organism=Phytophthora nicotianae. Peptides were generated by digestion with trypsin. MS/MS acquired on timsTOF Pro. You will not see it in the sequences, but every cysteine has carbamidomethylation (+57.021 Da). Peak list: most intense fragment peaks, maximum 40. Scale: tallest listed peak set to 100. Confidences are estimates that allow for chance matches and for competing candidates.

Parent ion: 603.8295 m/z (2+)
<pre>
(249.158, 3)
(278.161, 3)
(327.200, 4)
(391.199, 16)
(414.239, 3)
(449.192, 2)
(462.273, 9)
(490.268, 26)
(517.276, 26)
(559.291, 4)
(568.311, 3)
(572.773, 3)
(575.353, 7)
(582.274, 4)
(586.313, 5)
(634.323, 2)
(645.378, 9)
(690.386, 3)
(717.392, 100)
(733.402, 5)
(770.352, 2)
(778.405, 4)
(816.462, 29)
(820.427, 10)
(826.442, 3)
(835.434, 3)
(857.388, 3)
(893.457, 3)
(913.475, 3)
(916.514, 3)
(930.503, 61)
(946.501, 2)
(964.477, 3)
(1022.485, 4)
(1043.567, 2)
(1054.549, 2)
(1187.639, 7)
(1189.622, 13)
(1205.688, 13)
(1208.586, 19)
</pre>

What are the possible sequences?
YLNVISPSTGR
P(correct): 99%

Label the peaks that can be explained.
717.392 = y7+; 930.503 = y9+; 816.462 = y8+; 517.276 = y5+; 490.268 = b4+; 391.199 = b3+; 462.273 = a4+; 414.239 = internal NVIS; 690.386 = b6+; 249.158 = a2+; 913.475 = y9-NH3+

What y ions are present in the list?
y5, y7, y8 and y9.

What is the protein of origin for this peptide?
methylmalonate-semialdehyde dehydrogenase (CoA acylating) (L917_14246, W2KMN8), residues 33 to 43 (shared; other genes: 1).

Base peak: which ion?
m/z 717.392 is y7+: the last 7 residues (ISPSTGR), charge 1+.